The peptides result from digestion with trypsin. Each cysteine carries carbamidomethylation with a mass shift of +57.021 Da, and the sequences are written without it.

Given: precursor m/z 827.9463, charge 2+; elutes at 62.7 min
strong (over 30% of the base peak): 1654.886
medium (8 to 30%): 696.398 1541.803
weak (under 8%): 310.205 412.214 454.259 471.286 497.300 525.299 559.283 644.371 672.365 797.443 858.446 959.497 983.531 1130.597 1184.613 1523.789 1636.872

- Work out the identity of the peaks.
  310.205 -> b3; 412.214 -> internal-PVGSA; 454.259 -> b5; 471.286 -> y4; 525.299 -> b6; 559.283 -> internal-PVGSAF; 644.371 -> a7; 672.365 -> b7; 696.398 -> y6; 797.443 -> y7; 858.446 -> b8; 959.497 -> b9; 983.531 -> y8; 1130.597 -> y9; 1184.613 -> b11; 1523.789 -> y14-H2O; 1541.803 -> y14; 1654.886 -> precursor

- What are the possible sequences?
  LPVGSAFWTPQPNLK
Confidence: almost certain
Not ruled out: n/a

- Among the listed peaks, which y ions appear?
  y4, y6, y7, y8, y9 and y14.